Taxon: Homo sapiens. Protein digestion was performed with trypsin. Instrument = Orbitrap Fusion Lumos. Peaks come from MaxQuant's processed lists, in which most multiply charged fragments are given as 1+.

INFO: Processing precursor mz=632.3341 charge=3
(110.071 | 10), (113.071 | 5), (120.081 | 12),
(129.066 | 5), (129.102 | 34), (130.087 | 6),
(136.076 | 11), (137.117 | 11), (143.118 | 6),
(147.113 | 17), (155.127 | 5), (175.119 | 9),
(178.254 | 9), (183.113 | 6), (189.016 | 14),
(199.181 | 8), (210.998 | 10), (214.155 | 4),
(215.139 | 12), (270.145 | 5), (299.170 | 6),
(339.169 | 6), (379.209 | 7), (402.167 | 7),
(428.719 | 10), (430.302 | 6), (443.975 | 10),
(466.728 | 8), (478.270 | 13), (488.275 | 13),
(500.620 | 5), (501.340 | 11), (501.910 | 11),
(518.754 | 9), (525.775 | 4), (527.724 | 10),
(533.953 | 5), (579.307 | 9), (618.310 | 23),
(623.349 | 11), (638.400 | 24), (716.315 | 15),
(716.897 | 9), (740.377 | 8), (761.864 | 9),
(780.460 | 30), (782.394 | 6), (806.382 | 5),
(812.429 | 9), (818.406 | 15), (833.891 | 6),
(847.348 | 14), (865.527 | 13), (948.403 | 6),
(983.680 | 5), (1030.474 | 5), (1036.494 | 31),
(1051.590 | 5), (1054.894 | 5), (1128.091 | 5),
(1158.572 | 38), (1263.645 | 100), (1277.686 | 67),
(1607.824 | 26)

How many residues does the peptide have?
Peptide length = 18 residues.

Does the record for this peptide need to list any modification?
No, nothing to report.

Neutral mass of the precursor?
1893.980 Da, the result of (m/z minus 1.00728) times 3.

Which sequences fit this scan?
SSLKSDPEGENIHAGLLK (prob. 99%)

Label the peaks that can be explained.
110.071  imm. H
129.102  y1-H2O
130.087  y1-NH3
147.113  y1
270.145  b3-H2O
379.209  IHAG internal
430.302  y4
501.340  y5
618.310  b6
638.400  y6
740.377  y14 2+
761.864  b15 2+
818.406  b16 2+
865.527  y8
1030.474  b10
1051.590  y10
1277.686  y12

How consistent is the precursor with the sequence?
m/z calculated: 632.3338. Resulting error: +0.5 ppm.

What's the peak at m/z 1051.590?
Identity of m/z 1051.590: y10 - the last 10 residues (GENIHAGLLK), charge 1+.

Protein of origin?
Pyridoxal-dependent decarboxylase domain-containing protein 1 (PDXDC1, Q6P996), residues 533 to 550.

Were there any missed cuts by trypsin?
The missed-cleavage count is 1, with no cut after K4.